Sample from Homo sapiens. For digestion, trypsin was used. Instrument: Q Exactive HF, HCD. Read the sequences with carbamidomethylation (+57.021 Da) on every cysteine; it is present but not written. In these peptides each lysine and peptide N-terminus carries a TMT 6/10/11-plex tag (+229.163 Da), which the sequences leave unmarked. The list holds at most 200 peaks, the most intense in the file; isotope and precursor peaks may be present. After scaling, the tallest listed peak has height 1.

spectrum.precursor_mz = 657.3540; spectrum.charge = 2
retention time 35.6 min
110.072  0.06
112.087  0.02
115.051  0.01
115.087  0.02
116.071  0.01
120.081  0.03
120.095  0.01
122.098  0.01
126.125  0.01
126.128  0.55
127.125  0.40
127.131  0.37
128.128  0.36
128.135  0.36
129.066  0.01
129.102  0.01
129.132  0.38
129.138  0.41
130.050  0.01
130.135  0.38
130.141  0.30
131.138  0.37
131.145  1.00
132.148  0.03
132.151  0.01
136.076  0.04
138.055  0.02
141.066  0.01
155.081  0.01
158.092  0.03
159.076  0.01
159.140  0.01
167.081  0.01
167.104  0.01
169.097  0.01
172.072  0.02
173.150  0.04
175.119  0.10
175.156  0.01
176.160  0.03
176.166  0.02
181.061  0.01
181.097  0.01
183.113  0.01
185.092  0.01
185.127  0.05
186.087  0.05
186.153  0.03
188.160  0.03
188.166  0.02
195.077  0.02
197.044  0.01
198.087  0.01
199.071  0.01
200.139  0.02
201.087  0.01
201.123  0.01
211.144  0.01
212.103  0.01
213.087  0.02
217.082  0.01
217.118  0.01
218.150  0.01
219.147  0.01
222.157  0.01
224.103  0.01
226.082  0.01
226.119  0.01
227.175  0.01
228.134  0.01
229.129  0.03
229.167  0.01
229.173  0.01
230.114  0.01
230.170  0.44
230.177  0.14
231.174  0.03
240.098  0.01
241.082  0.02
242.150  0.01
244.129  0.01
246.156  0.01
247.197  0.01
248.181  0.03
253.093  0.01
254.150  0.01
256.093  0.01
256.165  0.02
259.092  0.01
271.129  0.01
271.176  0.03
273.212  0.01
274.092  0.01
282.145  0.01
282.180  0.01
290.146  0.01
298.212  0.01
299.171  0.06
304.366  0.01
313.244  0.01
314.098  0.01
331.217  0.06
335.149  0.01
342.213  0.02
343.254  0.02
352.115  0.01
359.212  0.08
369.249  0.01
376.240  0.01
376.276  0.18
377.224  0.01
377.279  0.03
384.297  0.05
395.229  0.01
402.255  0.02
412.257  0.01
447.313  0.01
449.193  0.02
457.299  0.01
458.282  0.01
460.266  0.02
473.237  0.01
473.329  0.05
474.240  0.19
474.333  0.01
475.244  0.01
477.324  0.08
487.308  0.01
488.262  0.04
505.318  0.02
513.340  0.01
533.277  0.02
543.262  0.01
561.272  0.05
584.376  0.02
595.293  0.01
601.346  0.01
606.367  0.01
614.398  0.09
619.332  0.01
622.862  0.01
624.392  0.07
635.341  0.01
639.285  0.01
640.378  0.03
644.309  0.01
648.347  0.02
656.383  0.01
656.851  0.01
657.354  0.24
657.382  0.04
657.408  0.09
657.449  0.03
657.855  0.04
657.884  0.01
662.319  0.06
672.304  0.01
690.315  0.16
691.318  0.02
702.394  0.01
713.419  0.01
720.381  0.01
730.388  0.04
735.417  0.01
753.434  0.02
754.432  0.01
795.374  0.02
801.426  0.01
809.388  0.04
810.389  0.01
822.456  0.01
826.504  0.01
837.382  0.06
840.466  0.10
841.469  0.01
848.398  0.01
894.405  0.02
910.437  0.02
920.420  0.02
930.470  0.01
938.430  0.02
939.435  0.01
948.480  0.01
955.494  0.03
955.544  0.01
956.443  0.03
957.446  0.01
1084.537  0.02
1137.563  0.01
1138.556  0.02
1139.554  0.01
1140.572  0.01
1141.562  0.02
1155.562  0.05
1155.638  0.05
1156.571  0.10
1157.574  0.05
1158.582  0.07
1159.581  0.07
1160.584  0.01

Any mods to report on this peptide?
No, none.

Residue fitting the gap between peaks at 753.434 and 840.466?
For a gap of 87.032, the match is serine (S), with residue mass 87.032.

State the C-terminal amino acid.
K, lysine.

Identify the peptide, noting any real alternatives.
EDSEFTK, probability 99%

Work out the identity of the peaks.
120.081 is Imm-F, 126.125 is reporter ion, 126.128 is reporter ion, 127.125 is reporter ion, 127.131 is reporter ion, 128.128 is reporter ion, 128.135 is reporter ion, 129.132 is reporter ion, 129.138 is reporter ion, 130.135 is reporter ion, 130.141 is reporter ion, 131.138 is reporter ion, 131.145 is reporter ion, 132.148 is reporter ion M+1, 230.170 is whole tag, 231.174 is whole tag M+1, 331.217 is a1, 359.212 is b1, 376.276 is y1, 377.224 is y4^2, 377.279 is y1 M+1, 474.240 is b2, 475.244 is b2 M+1, 477.324 is y2, 533.277 is a3, 543.262 is b3-H2O, 561.272 is b3, 624.392 is y3, 648.347 is p-H2O^2, 657.354 is p^2, 662.319 is a4, 672.304 is b4-H2O, 690.315 is b4, 691.318 is b4 M+1, 735.417 is y4-H2O, 753.434 is y4, 754.432 is y4 M+1, 809.388 is a5, 810.389 is a5 M+1, 822.456 is y5-H2O, 837.382 is b5, 840.466 is y5, 841.469 is y5 M+1, 910.437 is a6, 920.420 is b6-H2O, 938.430 is b6, 939.435 is b6 M+1, 955.494 is y6

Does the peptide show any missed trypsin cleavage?
No.

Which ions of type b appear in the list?
b1, b2, b3, b4, b5 and b6.

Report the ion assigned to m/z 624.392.
m/z 624.392 is assigned as y3, that is, the last 3 residues (FTK), charge 1+.

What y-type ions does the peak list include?
y1, y2, y3, y4, y5 and y6.